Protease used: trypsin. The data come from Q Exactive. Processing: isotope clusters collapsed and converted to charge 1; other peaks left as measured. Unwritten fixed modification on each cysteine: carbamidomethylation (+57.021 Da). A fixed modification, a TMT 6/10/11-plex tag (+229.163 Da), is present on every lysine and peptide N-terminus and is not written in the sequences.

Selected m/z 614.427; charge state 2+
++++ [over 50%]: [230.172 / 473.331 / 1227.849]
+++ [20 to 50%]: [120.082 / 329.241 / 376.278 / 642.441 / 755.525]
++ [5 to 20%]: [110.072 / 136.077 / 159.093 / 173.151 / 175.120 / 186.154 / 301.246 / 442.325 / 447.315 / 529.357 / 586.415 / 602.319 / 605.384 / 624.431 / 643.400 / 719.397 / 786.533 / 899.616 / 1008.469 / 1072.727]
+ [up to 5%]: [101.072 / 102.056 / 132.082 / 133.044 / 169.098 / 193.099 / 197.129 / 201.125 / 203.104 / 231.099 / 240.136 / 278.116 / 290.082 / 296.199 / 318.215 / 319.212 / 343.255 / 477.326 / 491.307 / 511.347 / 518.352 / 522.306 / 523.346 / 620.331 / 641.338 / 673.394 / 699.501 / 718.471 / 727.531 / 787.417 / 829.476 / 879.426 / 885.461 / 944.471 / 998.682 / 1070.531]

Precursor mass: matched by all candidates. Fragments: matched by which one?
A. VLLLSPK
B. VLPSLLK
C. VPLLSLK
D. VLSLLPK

D, VLSLLPK. In terms of matched b and y ions, the counts are 7 for A, 5 for B, 3 for C and 11 for D.

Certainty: very strong, 99%
Peak labels: [(376.28, "y1"), (473.33, "y2"), (586.42, "y3"), (699.50, "y4"), (786.53, "y5"), (899.62, "y6"), (329.24, "b1"), (442.33, "b2"), (529.36, "b3"), (642.44, "b4"), (755.53, "b5"), (511.35, "b3-H2O"), (624.43, "b4-H2O"), (301.25, "a1"), (727.53, "a5"), (1227.85, "prec"), (230.17, "intact tag")]